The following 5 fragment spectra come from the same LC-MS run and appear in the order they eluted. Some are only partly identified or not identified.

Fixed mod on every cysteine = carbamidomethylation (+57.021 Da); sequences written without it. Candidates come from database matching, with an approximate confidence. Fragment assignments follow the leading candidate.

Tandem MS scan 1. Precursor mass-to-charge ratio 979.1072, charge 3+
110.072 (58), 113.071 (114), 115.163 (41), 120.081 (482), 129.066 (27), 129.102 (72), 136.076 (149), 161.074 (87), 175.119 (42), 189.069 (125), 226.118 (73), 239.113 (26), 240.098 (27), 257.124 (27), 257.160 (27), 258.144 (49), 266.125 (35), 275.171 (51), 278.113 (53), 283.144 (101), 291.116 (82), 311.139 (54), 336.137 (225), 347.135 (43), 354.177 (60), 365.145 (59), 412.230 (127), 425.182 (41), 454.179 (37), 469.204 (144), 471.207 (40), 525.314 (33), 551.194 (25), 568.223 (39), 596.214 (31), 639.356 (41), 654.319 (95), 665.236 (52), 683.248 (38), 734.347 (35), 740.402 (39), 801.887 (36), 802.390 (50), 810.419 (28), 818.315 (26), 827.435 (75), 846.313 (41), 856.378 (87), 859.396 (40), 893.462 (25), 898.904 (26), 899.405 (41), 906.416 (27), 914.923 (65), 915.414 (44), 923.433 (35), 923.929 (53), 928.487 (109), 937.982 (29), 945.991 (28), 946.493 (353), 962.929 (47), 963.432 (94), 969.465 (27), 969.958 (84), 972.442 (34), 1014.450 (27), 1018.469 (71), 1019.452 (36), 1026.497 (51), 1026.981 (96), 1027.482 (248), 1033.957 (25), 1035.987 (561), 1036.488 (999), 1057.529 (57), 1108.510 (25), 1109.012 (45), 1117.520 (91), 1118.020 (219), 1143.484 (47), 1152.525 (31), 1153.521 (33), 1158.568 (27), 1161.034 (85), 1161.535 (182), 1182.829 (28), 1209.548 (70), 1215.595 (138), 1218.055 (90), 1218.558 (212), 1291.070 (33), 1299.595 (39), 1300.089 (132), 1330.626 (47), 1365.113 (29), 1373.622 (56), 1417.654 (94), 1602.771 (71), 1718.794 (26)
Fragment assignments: 275.171 [y2 +QK], 412.230 [y3 +H], 525.314 [y4 +L], 639.356 [y5 +N], 740.402 [y6 +T], 827.435 [y7 +S], 928.487 [y8 +T], 1057.529 [y9 +E], 1158.568 [y10 +T], 1215.595 [y11 +G], 1330.626 [y12 +D], 1417.654 [y13 +S], 1602.771 [y15 +GK], 801.887 [y15(2+)], 859.396 [y16(2+) +D], 923.433 [y17(2+) +Q], 1035.987 [y19(2+) +PQ], 1117.520 [y20(2+) +Y], 1161.034 [y21(2+) +S], 1218.055 [y22(2+) +N], 1299.595 [y23(2+) +Y], 189.069 [b2 +GM], 336.137 [b3 +F], 129.102 [y1-H2O], 257.160 [y2-H2O], 258.144 [y2-NH3], 914.923 [y17-NH3(2+)], 1026.981 [y19-H2O(2+)], 1027.482 [y19-NH3(2+)], 1108.510 [y20-H2O(2+)], 1109.012 [y20-NH3(2+)], 1152.525 [y21-NH3(2+)], 1209.548 [y22-NH3(2+)], 1291.070 [y23-NH3(2+)], 596.214 [b5-NH3], 683.248 [b6-NH3], 846.313 [b7-NH3], 161.074 [a2], 972.442 [parent-H2O(3+)], 226.118 [internal-PQ], 257.124 [internal-QQ], 266.125 [internal-HQ], 278.113 [internal-YN], 283.144 [internal-FY-CO], 311.139 [internal-FY], 347.135 [internal-YNS-H2O], 354.177 [internal-PQQ], 365.145 [internal-YNS], 425.182 [internal-FYN], 469.204 [internal-PQQD], 654.319 [internal-PQQDGK], 110.072 [imm. H], 120.081 [imm. F], 136.076 [imm. Y], 802.390 [y15(2+) M+1], 923.929 [y17(2+) M+1], 1036.488 [y19(2+) M+1], 1118.020 [y20(2+) M+1], 1161.535 [y21(2+) M+1], 1218.558 [y22(2+) M+1], 1300.089 [y23(2+) M+1]
Candidate sequences: {"GMFYNSYPQQDGKSDGTETSTNLHQK with an M+2 precursor": "75%", "GMFYN(deam)SYPQQDGKSDGTETSTNLHQK with an M+1 precursor": "20%"}
The extra dalton could be deamidation or an isotope peak.

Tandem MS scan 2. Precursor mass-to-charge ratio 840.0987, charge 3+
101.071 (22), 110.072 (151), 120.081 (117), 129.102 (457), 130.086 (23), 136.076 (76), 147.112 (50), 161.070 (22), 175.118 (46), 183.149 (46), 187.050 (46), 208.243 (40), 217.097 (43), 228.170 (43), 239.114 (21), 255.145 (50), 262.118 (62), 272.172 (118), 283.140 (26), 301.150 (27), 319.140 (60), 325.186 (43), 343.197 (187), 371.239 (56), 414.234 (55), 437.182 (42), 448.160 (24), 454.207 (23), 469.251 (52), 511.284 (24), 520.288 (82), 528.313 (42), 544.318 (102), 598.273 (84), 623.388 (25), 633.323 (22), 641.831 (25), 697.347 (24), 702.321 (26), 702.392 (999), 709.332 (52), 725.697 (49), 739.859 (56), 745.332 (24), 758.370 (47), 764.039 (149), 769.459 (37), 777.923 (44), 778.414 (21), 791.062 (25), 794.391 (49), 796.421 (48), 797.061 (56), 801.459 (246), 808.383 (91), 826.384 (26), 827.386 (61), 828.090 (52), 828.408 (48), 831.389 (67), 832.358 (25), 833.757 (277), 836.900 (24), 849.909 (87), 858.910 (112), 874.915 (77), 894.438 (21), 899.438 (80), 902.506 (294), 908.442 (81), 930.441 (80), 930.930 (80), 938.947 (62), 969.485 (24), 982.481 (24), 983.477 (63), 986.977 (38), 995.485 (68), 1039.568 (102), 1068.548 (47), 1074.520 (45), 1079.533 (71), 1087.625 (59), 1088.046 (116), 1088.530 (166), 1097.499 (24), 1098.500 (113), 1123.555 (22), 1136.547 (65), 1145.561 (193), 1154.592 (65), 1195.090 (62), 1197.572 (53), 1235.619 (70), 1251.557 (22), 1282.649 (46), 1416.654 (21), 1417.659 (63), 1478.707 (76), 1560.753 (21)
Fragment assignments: 175.118 [y1 +R], 272.172 [y2 +P], 371.239 [y3 +V], 702.392 [y6 +PAY], 801.459 [y7 +V], 902.506 [y8 +T], 1039.568 [y9 +H], 520.288 [y9(2+)], 1154.592 [y10 +D], 1282.649 [y11 +Q], 641.831 [y11(2+)], 1560.753 [y13 +YD], 831.389 [y14(2+) +T], 874.915 [y15(2+) +S], 938.947 [y16(2+) +Q], 995.485 [y17(2+) +I], 1088.046 [y19(2+) +GK], 725.697 [y19(3+)], 1145.561 [y20(2+) +N(deam)], 764.039 [y20(3+)], 1195.090 [y21(2+) +V], 797.061 [y21(3+)], 228.170 [b2 +KV], 343.197 [b3 +N(deam)], 528.313 [b5 +GK], 769.459 [b7 +IQ], 1235.619 [b11], 1478.707 [b13 +QD], 739.859 [b13(2+)], 808.383 [b14(2+) +H], 858.910 [b15(2+) +T], 908.442 [b16(2+) +V], 1123.555 [b20(2+)], 255.145 [y2-NH3], 633.323 [y11-NH3(2+)], 986.977 [y17-NH3(2+)], 1079.533 [y19-NH3(2+)], 1136.547 [y20-H2O(2+)], 325.186 [b3-H2O], 511.284 [b5-NH3], 623.388 [b6-H2O], 849.909 [b15-H2O(2+)], 899.438 [b16-H2O(2+)], 983.477 [b18-H2O(2+)], 833.757 [parent-H2O(3+)], 239.114 [internal-HT], 301.150 [internal-N(deam)GK], 414.234 [internal-N(deam)GKI], 101.071 [imm. Q], 110.072 [imm. H], 136.076 [imm. Y]
Candidate sequences: {"KVN(deam)GKIQSTYDQDHTVPAYVPR with an M+1 precursor": "90%"}

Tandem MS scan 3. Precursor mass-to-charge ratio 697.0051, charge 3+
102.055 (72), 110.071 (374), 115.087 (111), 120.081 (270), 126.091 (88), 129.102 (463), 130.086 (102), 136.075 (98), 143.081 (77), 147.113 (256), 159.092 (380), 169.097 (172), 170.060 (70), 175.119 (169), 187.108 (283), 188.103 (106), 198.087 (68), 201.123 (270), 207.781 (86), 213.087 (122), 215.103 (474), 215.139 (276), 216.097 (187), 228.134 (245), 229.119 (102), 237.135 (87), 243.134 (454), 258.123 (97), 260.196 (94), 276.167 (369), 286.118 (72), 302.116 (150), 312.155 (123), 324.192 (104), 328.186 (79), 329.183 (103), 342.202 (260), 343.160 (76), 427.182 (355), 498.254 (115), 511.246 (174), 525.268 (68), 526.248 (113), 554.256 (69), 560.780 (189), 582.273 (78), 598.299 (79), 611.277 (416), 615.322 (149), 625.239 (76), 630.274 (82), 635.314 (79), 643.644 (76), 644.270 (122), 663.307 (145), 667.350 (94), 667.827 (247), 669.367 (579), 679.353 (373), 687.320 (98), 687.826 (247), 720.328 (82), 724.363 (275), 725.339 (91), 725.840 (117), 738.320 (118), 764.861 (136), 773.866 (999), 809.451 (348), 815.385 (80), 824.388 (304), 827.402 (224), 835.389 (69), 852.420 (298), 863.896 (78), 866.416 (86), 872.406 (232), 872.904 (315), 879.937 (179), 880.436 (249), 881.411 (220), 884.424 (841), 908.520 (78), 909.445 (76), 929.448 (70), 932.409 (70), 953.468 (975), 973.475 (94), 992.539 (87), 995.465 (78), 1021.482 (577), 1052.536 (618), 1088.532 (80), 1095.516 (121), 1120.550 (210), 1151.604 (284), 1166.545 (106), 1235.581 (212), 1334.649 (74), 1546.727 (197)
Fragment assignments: 147.113 [y1 +K], 260.196 [y2 +L], 615.322 [y4 +W(diox)H], 827.402 [y6 +PD], 884.424 [y7 +G], 1021.482 [y8 +H], 511.246 [y8(2+)], 1120.550 [y9 +V], 560.780 [y9(2+)], 1235.581 [y10 +D], 1334.649 [y11 +V], 667.827 [y11(2+)], 725.339 [y12(2+) +D], 1546.727 [y13 +P], 773.866 [y13(2+)], 824.388 [y14(2+) +T], 881.411 [y15(2+) +N], 995.465 [y17(2+) +DI], 215.103 [b2 +VD], 328.186 [b3 +I], 129.102 [y1-H2O], 130.086 [y1-NH3], 598.299 [y4-NH3], 866.416 [y7-H2O], 764.861 [y13-H2O(2+)], 815.385 [y14-H2O(2+)], 872.406 [y15-H2O(2+)], 872.904 [y15-NH3(2+)], 929.448 [y16-NH3(2+)], 525.268 [b5-H2O], 526.248 [b5-NH3], 187.108 [a2], 312.155 [internal-PDV], 329.183 [internal-INT], 343.160 [internal-DIN], 427.182 [internal-PDVD], 663.307 [internal-PDVDVH], 110.071 [imm. H], 159.092 [imm. W], 725.840 [y12(2+) M+1]
Candidate sequences: {"VDINTPDVDVHGPDW(diox)HLK": "90%"}
Mass error: +1.1 ppm; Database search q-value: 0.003

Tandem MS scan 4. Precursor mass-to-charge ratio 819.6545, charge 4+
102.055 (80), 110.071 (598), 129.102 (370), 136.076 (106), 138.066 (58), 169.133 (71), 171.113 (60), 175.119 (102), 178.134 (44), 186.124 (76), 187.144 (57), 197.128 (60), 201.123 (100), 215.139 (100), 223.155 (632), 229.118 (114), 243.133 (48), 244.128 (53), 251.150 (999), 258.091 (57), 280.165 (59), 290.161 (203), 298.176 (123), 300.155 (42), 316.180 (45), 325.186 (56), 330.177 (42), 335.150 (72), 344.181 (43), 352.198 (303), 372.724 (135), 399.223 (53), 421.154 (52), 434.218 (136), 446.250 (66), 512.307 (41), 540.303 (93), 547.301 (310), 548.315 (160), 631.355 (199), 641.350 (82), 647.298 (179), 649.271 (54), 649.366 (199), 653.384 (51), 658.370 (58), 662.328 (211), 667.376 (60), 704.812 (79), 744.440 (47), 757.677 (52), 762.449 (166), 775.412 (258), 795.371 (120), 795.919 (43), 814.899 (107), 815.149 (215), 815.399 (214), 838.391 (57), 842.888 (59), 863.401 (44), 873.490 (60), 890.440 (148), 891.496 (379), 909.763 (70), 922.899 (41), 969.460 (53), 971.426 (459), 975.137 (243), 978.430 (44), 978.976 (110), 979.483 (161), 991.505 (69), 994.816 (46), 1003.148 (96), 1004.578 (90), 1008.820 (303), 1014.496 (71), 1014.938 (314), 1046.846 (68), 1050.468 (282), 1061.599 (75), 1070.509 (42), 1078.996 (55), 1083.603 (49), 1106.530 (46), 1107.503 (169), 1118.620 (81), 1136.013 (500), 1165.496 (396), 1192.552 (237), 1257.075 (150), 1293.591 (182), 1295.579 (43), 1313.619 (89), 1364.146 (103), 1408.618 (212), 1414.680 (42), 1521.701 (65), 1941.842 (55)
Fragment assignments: 175.119 [y1 +R], 335.150 [y2 +C], 434.218 [y3 +V], 547.301 [y4 +I], 662.328 [y5 +D], 775.412 [y6 +L], 890.440 [y7 +D], 1050.468 [y8 +C], 1165.496 [y9 +D], 1293.591 [y10 +K], 647.298 [y10(2+)], 1408.618 [y11 +D], 704.812 [y11(2+)], 1521.701 [y12 +I], 842.888 [y13(2+) +Y], 922.899 [y14(2+) +C], 1941.842 [y15 +P], 971.426 [y15(2+)], 1014.938 [y16(2+) +S], 1078.996 [y17(2+) +K], 1107.503 [y18(2+) +G], 1136.013 [y19(2+) +G], 757.677 [y19(3+)], 1192.552 [y20(2+) +L], 795.371 [y20(3+)], 1257.075 [y21(2+) +E], 838.391 [y21(3+)], 1313.619 [y22(2+) +L], 1364.146 [y23(2+) +T], 909.763 [y23(3+)], 975.137 [y25(3+) +PV], 1008.820 [y26(3+) +T], 251.150 [b2 +HL], 352.198 [b3 +T], 548.315 [b5 +PV], 649.366 [b6 +T], 325.186 [b6(2+)], 762.449 [b7 +L], 891.496 [b8 +E], 446.250 [b8(2+)], 1004.578 [b9 +L], 1061.599 [b10 +G], 1118.620 [b11 +G], 667.376 [b13(2+) +KS], 795.919 [b15(2+) +PC], 991.505 [b18(2+) +YID], 631.355 [b6-H2O], 316.180 [b6-H2O(2+)], 744.440 [b7-H2O], 372.724 [b7-H2O(2+)], 873.490 [b8-H2O], 658.370 [b13-H2O(2+)], 223.155 [a2], 814.899 [parent-H2O(4+)], 815.149 [parent-NH3(4+)], 169.133 [internal-PV-CO], 171.113 [internal-LG], 186.124 [internal-GK], 187.144 [internal-LT-CO], 197.128 [internal-PV], 201.123 [internal-VT], 215.139 [internal-LT], 229.118 [internal-ID], 243.133 [internal-LE], 244.128 [internal-DK], 258.091 [internal-PC], 280.165 [internal-TPV-H2O], 298.176 [internal-TPV], 300.155 [internal-ELG], 330.177 [internal-GGKS], 344.181 [internal-TLE], 399.223 [internal-TPVT], 421.154 [internal-PCY], 540.303 [internal-PVTLE], 653.384 [internal-PVTLEL], 102.055 [imm. E], 110.071 [imm. H], 136.076 [imm. Y], 815.399 [parent-NH3(4+) M+1]
Candidate sequences: {"HLTPVTLELGGKSPCYIDKDCDLDIVCR with an M+1 precursor": "99%"}
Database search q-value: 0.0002

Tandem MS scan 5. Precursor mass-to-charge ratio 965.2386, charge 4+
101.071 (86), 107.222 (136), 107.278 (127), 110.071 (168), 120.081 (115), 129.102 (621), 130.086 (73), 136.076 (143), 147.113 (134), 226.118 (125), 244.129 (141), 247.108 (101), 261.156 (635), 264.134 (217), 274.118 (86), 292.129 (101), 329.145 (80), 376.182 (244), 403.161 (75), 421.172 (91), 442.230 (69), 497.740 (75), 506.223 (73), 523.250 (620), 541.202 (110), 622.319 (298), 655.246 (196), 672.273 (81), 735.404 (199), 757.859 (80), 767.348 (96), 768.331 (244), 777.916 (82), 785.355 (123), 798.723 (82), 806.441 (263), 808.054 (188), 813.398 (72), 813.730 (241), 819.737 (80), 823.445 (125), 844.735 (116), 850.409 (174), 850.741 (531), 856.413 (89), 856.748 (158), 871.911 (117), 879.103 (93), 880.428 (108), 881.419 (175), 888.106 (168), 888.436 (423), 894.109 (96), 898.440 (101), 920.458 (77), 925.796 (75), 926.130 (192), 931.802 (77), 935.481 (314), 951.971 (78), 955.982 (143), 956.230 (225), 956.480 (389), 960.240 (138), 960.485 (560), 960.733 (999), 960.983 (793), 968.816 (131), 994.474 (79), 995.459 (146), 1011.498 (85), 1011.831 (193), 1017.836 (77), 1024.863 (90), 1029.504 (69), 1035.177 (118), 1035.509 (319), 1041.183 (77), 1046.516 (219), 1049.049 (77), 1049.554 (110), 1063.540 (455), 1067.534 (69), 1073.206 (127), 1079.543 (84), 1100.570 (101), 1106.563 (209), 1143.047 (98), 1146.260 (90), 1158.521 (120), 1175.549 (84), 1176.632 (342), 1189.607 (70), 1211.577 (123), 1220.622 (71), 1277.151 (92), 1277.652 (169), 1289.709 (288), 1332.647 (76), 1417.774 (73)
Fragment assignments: 147.113 [y1 +K], 261.156 [y2 +N], 376.182 [y3 +D], 523.250 [y4 +F], 622.319 [y5 +V], 735.404 [y6 +L], 806.441 [y7 +A], 935.481 [y8 +E], 1063.540 [y9 +Q], 1176.632 [y10 +I], 1289.709 [y11 +L], 1417.774 [y12 +Q], 777.916 [y13(2+) +H], 1049.049 [y18(2+)], 1106.563 [y19(2+) +D], 1277.151 [y22(2+) +NNI], 292.129 [b2 +QY], 421.172 [b3 +E], 672.273 [b5 +HN], 785.355 [b6 +I], 898.440 [b7 +I], 1175.549 [b9 +NY], 880.428 [b14(2+)], 813.730 [b20(3+)], 856.413 [b21(3+) +Q], 894.109 [b22(3+) +L], 931.802 [b23(3+) +I], 1041.183 [b26(3+) +QEA], 129.102 [y1-H2O], 130.086 [y1-NH3], 244.129 [y2-NH3], 506.223 [y4-NH3], 1046.516 [y9-NH3], 274.118 [b2-H2O], 403.161 [b3-H2O], 541.202 [b4-NH3], 655.246 [b5-NH3], 767.348 [b6-H2O], 768.331 [b6-NH3], 881.419 [b7-NH3], 994.474 [b8-H2O], 995.459 [b8-NH3], 497.740 [b8-H2O(2+)], 1158.521 [b9-NH3], 757.859 [b12-NH3(2+)], 871.911 [b14-NH3(2+)], 1143.047 [b19-NH3(2+)], 1211.577 [b20-NH3(2+)], 101.071 [a1], 264.134 [a2], 960.240 [parent-H2O(4+)], 960.485 [parent-NH3(4+)], 329.145 [internal-QEA], 442.230 [internal-IQEA], 110.071 [imm. H], 120.081 [imm. F], 136.076 [imm. Y], 856.748 [b21(3+) M+1], 960.733 [parent-NH3(4+) M+1], 960.983 [parent-NH3(4+) M+2], 1049.554 [y18(2+) M+1], 1277.652 [y22(2+) M+1]
Candidate sequences: {"QYEHNIINYKNNIDKLEGDHQLIQEALVFDNK with an M+2 precursor": "75%", "QYEHNIINYKNN(deam)IDKLEGDHQLIQEALVFDNK with an M+1 precursor": "20%"}
The extra dalton could be deamidation or an isotope peak.

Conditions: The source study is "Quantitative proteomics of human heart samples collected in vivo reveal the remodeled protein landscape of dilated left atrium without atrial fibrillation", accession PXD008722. The biological source of the sample is Homo sapiens. Sample details: material: right atrium biopsy; clinical group: mitral valve regurgitation; fraction: 9. Digest: trypsin. These are HCD spectra acquired on Q Exactive.